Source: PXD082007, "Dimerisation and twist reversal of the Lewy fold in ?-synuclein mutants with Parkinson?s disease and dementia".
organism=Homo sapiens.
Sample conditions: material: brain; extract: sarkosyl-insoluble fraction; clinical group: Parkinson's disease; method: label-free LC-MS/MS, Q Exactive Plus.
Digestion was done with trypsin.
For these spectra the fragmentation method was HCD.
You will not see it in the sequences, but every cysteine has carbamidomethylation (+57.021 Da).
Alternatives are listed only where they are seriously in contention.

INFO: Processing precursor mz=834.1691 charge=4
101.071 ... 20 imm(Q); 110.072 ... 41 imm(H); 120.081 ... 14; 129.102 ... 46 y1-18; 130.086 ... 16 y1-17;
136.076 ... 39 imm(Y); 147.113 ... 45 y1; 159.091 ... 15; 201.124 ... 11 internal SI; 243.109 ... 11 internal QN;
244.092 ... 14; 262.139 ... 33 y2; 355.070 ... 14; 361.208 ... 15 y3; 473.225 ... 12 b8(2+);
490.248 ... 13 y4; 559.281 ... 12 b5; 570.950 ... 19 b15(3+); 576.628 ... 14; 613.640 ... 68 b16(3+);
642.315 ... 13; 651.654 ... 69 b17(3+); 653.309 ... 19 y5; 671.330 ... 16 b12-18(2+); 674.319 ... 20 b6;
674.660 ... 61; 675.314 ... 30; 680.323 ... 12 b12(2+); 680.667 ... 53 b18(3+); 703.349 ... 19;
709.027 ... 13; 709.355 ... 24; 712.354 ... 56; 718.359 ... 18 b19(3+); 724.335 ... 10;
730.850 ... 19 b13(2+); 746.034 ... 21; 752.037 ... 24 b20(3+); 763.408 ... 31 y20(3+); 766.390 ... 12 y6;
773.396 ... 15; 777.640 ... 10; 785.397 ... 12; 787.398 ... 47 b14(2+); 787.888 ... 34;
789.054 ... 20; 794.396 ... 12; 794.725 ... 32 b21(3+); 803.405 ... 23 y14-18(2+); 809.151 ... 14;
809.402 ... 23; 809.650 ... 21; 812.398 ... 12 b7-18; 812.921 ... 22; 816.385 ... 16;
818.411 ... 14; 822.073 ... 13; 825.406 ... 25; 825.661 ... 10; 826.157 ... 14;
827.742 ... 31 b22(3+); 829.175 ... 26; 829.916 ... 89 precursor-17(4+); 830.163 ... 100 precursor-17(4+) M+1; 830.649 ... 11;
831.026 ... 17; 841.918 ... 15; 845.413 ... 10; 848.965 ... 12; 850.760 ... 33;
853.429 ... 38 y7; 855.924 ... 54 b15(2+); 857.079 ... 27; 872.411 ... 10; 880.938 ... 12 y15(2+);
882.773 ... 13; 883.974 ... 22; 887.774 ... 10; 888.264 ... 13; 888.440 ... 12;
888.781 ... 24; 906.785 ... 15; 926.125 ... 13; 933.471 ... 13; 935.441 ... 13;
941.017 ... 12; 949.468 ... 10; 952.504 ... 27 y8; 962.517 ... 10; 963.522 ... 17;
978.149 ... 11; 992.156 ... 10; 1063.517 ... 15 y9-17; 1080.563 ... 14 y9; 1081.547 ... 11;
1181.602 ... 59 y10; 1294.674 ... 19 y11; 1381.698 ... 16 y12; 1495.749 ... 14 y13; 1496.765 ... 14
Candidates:
1) RATTEDRN(+0.98)TALETLHQNSITQVSIYEVDK 0.95
PTMs: deamidation on N8
Calculated mass: 3332.6484 Da
Precursor error: -0.3 ppm
Bonds covered: 21 of 28
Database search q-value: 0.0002
From protein: Actin-related protein 2/3 complex subunit 1A (ARPC1A, Q92747)
Position in protein: 309-337
Observed mass: 3332.647 Da
Stretches of unproven order: R1-E5, R7-N8, A10-E12